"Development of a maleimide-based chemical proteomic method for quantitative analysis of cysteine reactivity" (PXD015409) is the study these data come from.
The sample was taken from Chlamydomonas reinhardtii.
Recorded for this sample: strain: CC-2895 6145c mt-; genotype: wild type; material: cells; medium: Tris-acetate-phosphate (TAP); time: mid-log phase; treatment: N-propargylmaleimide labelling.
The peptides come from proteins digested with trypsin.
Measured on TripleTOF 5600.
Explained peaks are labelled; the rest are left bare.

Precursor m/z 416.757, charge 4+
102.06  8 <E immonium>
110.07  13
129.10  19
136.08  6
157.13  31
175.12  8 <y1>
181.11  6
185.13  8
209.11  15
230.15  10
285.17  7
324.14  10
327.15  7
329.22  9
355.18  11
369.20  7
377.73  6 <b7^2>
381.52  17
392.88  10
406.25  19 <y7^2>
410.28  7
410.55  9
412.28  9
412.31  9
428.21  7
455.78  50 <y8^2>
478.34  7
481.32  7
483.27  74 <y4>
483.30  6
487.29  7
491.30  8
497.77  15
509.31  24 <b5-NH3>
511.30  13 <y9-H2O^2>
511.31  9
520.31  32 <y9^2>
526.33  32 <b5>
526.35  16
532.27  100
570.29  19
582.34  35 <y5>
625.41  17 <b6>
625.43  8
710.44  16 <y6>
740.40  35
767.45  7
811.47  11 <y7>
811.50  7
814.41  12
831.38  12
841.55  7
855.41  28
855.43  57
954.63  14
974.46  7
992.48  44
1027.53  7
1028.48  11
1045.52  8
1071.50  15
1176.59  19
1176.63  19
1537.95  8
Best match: KLGLNVEVTKVPNPR
Probability correct: 99%
Formula: C74H130N22O21
Explained intensity: 32%
Bond coverage: 8 of 14
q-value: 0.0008
Protein match: UDP-sulfoquinovose synthase (SQD1, Q763T6)
Residues: 394-408
Taxon: Chlamydomonas reinhardtii
Precursor neutral mass: 1662.999 Da
Residues the ladder does not order: K1-N5, P12-P14